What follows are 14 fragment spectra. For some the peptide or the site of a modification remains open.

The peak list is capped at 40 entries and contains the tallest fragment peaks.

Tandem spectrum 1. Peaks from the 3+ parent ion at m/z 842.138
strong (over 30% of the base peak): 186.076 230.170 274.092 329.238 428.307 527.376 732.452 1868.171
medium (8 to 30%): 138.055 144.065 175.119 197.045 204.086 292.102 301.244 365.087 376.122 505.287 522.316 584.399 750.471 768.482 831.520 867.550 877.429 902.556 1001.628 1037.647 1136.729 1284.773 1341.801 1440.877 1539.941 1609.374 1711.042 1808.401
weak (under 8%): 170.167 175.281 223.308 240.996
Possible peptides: no confident match

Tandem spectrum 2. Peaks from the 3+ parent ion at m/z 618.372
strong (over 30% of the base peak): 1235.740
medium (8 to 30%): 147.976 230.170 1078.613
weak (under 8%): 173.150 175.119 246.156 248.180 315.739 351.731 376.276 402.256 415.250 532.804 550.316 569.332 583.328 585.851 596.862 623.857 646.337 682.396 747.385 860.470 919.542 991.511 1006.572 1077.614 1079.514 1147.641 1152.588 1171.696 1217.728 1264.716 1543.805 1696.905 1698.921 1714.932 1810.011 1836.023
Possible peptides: unknown

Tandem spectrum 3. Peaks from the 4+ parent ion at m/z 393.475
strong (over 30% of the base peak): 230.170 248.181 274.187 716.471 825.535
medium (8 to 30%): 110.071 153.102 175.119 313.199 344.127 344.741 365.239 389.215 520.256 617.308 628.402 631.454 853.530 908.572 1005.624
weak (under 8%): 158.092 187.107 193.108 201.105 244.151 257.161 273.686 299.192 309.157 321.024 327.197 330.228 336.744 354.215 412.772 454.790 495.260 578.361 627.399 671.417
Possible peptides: no reliable match

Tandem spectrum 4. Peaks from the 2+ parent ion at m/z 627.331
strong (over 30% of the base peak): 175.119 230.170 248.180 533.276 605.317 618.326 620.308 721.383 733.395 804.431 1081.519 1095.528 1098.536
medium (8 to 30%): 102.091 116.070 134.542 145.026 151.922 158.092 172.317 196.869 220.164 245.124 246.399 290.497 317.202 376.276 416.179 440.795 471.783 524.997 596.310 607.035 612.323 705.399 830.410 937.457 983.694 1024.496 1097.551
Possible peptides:
  [TMT6plex]-STDSLASTSR | 0.90
Elemental formula: C47[13C]4H89N14[15N]O21; Bond coverage: 6 of 9; Protein match: Rho guanine nucleotide exchange factor 5 (ARHGEF5, A0A8I3NLA3)
Explained peaks:
ion	m/z
y1-17	158.092
y1	175.119
tag ion	230.170
y2-17	245.124
b1	317.202
b3	533.276
parent-18^2	618.326
b4	620.308
a5	705.399
y7	721.383
b5	733.395
b6	804.431
y9	937.457

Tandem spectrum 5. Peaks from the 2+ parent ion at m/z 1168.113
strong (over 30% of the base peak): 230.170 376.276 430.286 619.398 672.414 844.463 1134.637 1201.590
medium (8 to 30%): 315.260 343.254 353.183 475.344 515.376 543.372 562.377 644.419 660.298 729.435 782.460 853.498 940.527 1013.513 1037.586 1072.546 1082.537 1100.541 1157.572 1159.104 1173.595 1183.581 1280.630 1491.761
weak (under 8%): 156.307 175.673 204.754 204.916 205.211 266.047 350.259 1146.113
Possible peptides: no confident match

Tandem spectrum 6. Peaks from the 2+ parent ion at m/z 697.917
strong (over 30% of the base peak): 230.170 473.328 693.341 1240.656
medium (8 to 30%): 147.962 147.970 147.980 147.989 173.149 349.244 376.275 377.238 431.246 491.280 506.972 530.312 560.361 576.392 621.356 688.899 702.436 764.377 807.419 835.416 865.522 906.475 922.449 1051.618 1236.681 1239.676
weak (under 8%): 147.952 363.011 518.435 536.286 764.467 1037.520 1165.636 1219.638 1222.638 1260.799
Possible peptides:
  [TMT6plex]-NSVTSTSLK[TMT6plex] | 0.95
Elemental formula: C54[13C]8H109N13[15N]2O20; Bond coverage: 7 of 8; Protein match: Calcium-independent phospholipase A2-gamma (PNPLA8, A0A8C0S9W8)
Explained peaks:
ion	m/z
tag ion	230.170
y1	376.275
b2	431.246
b3	530.312
y3	576.392
y5	764.467
y6	865.522
b7	906.475
y8	1051.618

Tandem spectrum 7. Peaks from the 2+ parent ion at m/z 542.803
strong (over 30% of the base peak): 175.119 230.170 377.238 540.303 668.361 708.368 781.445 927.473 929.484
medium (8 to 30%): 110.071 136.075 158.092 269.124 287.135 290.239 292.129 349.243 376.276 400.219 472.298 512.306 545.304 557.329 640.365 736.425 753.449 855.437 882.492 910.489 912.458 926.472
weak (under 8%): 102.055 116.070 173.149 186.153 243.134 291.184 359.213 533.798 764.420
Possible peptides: not identified

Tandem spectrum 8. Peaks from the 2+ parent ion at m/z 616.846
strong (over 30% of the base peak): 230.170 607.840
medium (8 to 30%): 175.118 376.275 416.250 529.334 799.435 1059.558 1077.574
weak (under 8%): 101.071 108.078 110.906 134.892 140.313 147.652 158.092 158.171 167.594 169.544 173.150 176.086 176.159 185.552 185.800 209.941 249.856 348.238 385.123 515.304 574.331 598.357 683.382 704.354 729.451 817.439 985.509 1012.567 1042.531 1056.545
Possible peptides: no confident match

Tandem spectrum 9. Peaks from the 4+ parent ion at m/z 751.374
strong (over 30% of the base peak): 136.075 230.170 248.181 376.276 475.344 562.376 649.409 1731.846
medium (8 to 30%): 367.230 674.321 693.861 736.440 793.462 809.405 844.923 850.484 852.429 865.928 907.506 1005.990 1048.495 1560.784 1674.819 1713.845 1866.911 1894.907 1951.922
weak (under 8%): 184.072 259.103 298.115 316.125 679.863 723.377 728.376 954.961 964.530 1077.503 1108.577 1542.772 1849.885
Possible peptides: no peptide assigned

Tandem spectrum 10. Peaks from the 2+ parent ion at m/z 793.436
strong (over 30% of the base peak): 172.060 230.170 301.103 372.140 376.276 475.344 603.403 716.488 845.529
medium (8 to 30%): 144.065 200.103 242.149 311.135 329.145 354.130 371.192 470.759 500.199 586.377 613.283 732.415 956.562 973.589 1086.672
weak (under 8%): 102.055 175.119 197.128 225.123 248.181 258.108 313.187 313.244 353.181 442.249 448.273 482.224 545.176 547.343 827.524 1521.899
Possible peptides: no reliable match

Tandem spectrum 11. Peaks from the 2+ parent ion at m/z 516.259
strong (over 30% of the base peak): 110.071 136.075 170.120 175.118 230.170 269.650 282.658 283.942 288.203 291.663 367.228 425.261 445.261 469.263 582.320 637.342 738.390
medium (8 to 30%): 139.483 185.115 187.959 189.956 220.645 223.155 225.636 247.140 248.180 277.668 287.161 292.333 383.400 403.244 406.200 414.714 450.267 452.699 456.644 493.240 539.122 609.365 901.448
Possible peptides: unassigned

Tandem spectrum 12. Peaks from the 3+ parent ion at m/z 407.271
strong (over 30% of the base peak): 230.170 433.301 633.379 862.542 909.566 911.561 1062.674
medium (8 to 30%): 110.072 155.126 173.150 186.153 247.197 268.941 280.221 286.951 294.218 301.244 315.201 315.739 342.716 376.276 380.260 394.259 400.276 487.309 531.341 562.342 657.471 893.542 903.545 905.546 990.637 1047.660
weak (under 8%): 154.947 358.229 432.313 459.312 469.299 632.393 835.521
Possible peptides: no reliable match

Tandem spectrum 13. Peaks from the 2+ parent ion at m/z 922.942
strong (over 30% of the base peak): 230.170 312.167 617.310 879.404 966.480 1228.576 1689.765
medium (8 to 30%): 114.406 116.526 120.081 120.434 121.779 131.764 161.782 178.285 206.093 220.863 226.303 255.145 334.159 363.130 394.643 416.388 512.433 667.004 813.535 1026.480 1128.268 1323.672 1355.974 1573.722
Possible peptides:
  [TMT6plex]-GTNDFDFAGSFQGPR | 0.90
Elemental formula: C79[13C]4H118N21[15N]O26; Bond coverage: 4 of 14; Protein match: CCAAT/enhancer-binding protein zeta (CEBPZ, A0A8C0Z613)
Explained peaks:
ion	m/z
F immonium	120.081
tag ion	230.170
y2-17	255.145
y3-17	312.167
b4	617.310
b6	879.404
y9	966.480
b7	1026.480
y11	1228.576
b13	1573.722

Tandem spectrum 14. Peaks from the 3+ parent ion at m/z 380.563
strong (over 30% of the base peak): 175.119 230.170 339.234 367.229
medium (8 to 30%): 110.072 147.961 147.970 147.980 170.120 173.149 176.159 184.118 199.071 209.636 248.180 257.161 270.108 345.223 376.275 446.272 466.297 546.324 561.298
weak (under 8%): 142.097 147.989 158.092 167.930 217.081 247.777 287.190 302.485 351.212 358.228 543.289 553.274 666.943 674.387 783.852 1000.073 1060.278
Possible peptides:
  [TMT6plex]-HVIDTAVR | 0.95
Elemental formula: C47[13C]4H87N14[15N]O14; Bond coverage: 6 of 7; Protein match: Legumain (LGMN, A0A8C0T170)
Explained peaks:
ion	m/z
H immonium	110.072
y1-17	158.092
y1	175.119
b1^2	184.118
int(DT-18)	199.071
int(DT)	217.081
tag ion	230.170
y2-17	257.161
a1	339.234
y3	345.223
b1	367.229
y4	446.272
b2	466.297
y5-18	543.289
y5	561.298
y6	674.387

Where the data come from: The biological material was derived from Canis lupus familiaris. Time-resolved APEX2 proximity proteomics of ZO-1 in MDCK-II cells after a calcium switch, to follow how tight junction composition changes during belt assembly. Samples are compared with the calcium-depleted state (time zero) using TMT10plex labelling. Proteolysis was carried out with trypsin. The peptides were measured on Orbitrap Fusion Lumos.